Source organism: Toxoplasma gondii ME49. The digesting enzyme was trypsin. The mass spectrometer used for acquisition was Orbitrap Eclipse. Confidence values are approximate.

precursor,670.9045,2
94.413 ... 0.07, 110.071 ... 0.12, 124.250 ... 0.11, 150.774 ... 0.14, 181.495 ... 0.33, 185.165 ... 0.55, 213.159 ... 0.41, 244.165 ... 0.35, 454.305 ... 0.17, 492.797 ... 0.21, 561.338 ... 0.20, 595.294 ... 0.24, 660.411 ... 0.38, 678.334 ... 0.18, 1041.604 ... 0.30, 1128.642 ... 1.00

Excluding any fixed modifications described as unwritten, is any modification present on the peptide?
Modifications to report: none.

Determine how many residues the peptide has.
A total of 13 residues.

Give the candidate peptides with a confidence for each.
VLSGPNIVVFAPK
Conf.: 0.90

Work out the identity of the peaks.
244.165 -> y(2) | 561.338 -> y(5) | 660.411 -> y(6) | 492.797 -> y(9) 2+ | 1041.604 -> y(10) | 1128.642 -> y(11) | 213.159 -> b(2) | 185.165 -> a(2)

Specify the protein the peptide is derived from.
Bacterial alpha-2-macroglobulin MG10 domain-containing protein (TGME49_288000, S8EWM8), residues 1206 to 1218.

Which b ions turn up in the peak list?
b2.

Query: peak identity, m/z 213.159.
mz=213.159; ion=b(2); description=the first 2 residues (VL), charge 1+